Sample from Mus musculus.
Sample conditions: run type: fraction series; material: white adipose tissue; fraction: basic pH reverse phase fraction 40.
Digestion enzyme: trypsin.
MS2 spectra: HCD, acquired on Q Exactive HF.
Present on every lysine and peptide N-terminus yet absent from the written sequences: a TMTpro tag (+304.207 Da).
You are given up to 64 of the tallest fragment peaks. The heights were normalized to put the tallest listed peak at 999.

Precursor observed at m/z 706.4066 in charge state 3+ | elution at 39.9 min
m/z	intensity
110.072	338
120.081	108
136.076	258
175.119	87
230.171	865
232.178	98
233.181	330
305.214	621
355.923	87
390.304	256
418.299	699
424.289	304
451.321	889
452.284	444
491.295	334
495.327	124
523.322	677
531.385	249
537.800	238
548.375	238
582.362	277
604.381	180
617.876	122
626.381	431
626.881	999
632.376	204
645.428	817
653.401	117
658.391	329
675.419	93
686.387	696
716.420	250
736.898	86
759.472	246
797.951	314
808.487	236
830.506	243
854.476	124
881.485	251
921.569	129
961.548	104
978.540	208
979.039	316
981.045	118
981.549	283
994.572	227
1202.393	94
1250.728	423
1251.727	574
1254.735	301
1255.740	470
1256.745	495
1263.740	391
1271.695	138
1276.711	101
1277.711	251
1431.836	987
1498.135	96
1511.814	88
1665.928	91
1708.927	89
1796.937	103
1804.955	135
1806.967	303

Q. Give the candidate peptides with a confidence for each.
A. FAYPAPYTTRPPK
Match confidence: almost certain

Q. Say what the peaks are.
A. immonium F 120.081; immonium Y 136.076; intact tag 305.214; a1 424.289; y1 451.321; b1 452.284; a2 495.327; b2 523.322; y2 548.375; y8²⁺ 632.376; y3 645.428; a3 658.391; b3 686.387; y10²⁺ 716.420; b10²⁺ 736.898; y11²⁺ 797.951; b5 854.476; y8 1263.740; y10 1431.836; y12 1665.928

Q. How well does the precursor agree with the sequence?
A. The expected m/z is 706.4062, making the error +0.6 ppm.

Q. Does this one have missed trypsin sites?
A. Missed cleavages: none.

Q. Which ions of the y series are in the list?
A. y1, y2, y3, y8, y10, y11 and y12.